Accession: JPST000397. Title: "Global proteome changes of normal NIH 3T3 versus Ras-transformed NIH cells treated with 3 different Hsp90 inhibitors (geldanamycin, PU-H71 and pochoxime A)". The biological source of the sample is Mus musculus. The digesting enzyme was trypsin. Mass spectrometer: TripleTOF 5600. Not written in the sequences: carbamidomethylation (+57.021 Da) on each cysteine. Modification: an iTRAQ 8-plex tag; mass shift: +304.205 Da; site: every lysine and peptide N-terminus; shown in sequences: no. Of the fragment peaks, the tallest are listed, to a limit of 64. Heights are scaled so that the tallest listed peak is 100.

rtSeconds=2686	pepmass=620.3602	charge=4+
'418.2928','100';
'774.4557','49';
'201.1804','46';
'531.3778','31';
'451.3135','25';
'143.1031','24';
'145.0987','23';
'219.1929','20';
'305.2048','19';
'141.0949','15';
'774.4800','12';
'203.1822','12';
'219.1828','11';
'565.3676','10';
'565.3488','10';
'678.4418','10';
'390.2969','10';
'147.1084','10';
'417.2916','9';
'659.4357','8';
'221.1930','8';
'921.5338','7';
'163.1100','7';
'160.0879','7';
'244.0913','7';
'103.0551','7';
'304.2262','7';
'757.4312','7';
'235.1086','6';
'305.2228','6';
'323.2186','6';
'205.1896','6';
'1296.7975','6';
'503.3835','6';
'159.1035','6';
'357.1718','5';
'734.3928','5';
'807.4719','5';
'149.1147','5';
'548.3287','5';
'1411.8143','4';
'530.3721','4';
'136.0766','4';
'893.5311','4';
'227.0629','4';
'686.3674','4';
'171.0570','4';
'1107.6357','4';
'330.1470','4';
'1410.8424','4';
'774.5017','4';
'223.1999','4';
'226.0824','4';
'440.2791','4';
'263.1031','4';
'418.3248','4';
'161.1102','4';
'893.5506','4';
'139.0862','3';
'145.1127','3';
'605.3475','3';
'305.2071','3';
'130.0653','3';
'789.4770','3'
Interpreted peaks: 451.3135: y1+ +K | 565.3488: y2+ +N | 678.4418: y3+ +L | 807.4719: y4+ +E | 1296.7975: y6+ +GK | 1410.8424: y7+ +N | 418.2928: b1+ +L | 531.3778: b2+ +L | 659.4357: b3+ +Q | 774.4557: b4+ +D | 921.5338: b5+ +F | 548.3287: y2-NH3+ | 789.4770: y4-H2O+ | 757.4312: b4-NH3+ | 390.2969: a1+ | 503.3835: a2+ | 893.5311: a5+ | 244.0913: int. QD | 263.1031: int. DF | 357.1718: int. LQD
Proposed peptide: LLQDFFNGKELNK
Conf.: 0.90
Formula: C93[13C]21H184N27[15N]3O30; Explained intensity: 46%; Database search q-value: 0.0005; Residues whose order the peaks leave open: G8-K9